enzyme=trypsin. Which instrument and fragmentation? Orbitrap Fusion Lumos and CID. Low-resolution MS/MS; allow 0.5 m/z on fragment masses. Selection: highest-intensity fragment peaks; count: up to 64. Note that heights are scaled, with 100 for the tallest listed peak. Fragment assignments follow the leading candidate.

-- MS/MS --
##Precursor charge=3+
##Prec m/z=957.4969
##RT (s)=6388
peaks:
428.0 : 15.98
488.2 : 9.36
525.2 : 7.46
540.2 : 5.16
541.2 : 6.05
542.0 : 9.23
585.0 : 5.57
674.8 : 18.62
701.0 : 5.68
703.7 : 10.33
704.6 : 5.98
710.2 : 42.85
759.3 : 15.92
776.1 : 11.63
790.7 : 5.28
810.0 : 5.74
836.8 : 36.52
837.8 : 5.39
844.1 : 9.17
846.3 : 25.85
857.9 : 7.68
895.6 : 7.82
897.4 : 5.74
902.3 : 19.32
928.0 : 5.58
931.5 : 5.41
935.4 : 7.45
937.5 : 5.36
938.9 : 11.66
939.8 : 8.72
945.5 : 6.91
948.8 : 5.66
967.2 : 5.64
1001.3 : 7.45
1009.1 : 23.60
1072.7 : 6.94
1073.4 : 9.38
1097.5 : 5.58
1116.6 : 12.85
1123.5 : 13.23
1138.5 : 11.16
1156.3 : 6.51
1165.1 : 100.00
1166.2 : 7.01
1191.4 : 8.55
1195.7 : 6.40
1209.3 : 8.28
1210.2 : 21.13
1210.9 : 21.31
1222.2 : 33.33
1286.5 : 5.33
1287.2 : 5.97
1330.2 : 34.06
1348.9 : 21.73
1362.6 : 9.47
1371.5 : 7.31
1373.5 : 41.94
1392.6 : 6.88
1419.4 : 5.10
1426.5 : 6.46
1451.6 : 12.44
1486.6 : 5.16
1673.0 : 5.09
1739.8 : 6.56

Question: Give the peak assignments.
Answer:
902.3 → y8
1001.3 → y9
1138.5 → y10
1348.9 → y12
674.8 → y12^2
710.2 → y13^2
1009.1 → y18^2
1073.4 → y20^2
1116.6 → y21^2
1165.1 → y22^2
1222.2 → y23^2
1286.5 → y24^2
1330.2 → y25^2
428.0 → b4
542.0 → b5
967.2 → b10
1209.3 → b12
1451.6 → b14
935.4 → b18^2
1362.6 → b26^2
525.2 → b5-17
1191.4 → b12-18
857.9 → b17-18^2

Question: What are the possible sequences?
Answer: PNSENPSGAILEIEAPIHVSNVQVLDK (99%)

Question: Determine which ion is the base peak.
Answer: Ion: y22^2. m/z: 1165.1. Corresponds to the last 22 residues (PSGAILEIEAPIHVSNVQVLDK), charge 2+.